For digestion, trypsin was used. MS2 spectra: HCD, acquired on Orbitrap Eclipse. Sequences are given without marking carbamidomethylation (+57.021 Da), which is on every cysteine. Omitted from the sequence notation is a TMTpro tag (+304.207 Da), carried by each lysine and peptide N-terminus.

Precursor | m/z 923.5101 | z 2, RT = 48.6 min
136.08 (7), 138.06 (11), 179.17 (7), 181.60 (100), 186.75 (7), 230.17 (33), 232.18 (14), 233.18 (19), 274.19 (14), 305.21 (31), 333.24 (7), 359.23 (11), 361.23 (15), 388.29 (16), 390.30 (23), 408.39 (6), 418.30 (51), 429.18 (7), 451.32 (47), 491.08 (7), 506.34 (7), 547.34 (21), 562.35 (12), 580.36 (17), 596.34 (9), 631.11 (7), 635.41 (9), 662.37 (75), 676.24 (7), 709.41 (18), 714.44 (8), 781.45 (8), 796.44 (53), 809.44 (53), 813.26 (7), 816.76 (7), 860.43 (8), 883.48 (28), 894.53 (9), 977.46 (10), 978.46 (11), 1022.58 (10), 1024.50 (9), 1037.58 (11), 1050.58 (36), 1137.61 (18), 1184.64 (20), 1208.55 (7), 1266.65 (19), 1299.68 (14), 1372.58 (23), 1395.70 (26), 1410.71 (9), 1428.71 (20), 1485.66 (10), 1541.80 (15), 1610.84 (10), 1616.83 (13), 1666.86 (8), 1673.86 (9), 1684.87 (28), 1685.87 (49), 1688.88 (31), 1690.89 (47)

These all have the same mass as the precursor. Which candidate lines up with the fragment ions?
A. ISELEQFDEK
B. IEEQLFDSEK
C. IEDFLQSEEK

Final answer: C, IEDFLQSEEK.

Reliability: 0.99
Assignments: 662.37 = b3, 796.44 = y4, 809.44 = b4, 418.30 = b1, 451.32 = y1, 1050.58 = b6, 305.21 = whole tag, 1395.70 = b9, 390.30 = a1, 547.34 = b2, 1428.71 = y9, 1184.64 = y7, 1266.65 = b8, 1137.61 = b7, 709.41 = y3, 580.36 = y2, 1299.68 = y8, 562.35 = y2-18, 1037.58 = y6, 1022.58 = a6, 1410.71 = y9-18, 781.45 = a4